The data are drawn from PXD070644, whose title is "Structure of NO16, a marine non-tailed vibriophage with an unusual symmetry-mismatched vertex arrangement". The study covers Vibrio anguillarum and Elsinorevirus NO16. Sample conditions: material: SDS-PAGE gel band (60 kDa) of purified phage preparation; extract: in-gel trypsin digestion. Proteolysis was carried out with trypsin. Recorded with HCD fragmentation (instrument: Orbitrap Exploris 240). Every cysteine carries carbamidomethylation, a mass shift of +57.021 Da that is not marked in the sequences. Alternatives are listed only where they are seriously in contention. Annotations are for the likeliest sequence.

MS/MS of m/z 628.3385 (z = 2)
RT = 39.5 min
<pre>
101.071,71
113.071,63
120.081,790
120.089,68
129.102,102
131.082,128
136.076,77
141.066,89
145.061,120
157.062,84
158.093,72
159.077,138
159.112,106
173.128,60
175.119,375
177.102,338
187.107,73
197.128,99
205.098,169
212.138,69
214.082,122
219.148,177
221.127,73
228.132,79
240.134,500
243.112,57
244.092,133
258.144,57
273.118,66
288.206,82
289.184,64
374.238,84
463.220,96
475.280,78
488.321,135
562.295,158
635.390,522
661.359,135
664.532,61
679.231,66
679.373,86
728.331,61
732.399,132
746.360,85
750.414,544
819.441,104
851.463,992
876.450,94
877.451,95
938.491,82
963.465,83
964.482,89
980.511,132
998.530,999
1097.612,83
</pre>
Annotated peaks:
| m/z | ion |
|---|---|
| 175.12 | y1 +R |
| 288.21 | y2 +I |
| 488.32 | y4 +SL |
| 635.39 | y5 +F |
| 750.41 | y6 +D |
| 851.46 | y7 +T |
| 998.53 | y8 +F |
| 1097.61 | y9 +V |
| 159.08 | b2 +GT |
| 258.14 | b3 +V |
| 158.09 | y1-NH3 |
| 732.40 | y6-H2O |
| 980.51 | y8-H2O |
| 141.07 | b2-H2O |
| 240.13 | b3-H2O |
| 131.08 | a2 |
| 463.22 | internal VFTD |
| 120.08 | F immonium |
Possible peptides:
  GTVFTDFSLIR - confident, 99%
Mods: none; Chemical formula: C58H90N14O17; Calculated monoisotopic mass: 1254.6608 Da; Cleavages seen: 8 of 10; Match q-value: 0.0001; Neutral mass: 1254.662 Da; Residues whose order the peaks leave open: G1-T2, S8-L9